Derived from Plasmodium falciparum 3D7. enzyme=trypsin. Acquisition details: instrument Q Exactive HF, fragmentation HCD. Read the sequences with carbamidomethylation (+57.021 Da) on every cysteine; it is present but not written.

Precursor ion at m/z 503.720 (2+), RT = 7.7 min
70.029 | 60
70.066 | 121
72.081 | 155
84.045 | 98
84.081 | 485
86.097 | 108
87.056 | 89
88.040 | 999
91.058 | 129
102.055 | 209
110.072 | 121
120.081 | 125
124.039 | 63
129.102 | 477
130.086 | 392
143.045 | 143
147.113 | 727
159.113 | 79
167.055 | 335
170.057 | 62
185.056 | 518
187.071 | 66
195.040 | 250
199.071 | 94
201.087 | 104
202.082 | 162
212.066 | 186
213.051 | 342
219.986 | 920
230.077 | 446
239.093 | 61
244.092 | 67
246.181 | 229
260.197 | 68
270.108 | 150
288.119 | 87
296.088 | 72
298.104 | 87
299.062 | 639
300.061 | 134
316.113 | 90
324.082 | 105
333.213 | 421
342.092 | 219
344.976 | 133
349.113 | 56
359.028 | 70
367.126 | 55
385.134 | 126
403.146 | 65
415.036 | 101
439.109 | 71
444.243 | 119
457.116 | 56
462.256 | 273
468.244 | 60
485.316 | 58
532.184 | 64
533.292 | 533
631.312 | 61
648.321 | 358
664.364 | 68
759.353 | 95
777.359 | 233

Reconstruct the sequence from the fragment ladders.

Precursor at m/z 503.720 and 2+, hence neutral mass 1005.425 Da.

y ladder from the C-terminus, baseline water + proton = 19.018:
y1 147.113: +128.095 = K
y2 246.181: +99.068 = V
y3 333.213: +87.032 = S
y4 462.256: +129.043 = E
y5 533.292: +71.036 = A
y6 648.321: +115.029 = D
y7 777.359: +129.038 = E
From: last y ion; to: whole peptide (MH+); difference: 229.07 = a gap, perhaps D + N

Result: [229.07]EDAESVK, incomplete where a mass is shown.

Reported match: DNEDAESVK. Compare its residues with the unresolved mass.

DN accounts for the 229.07 gap (calc. 229.070).
Calculated mass 1005.425 Da; observed 1005.425 Da.

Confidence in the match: 99%
Explained peaks:
147.113	y1
246.181	y2
333.213	y3
462.256	y4
533.292	y5
648.321	y6
777.359	y7
230.077	b2
129.102	y1-H2O
130.086	y1-NH3
444.243	y4-H2O
759.353	y7-H2O
212.066	b2-H2O
213.051	b2-NH3
342.092	b3-NH3
457.116	b4-NH3
88.040	a1
202.082	a2
187.071	internal DA
201.087	internal AE
244.092	internal NE
270.108	internal AES-H2O
288.119	internal AES
298.104	internal EDA-H2O
316.113	internal EDA
403.146	internal DAES
72.081	imm(V)
84.045	imm(E-H2O)
84.081	imm(K-NH3)
87.056	imm(N)
102.055	imm(E)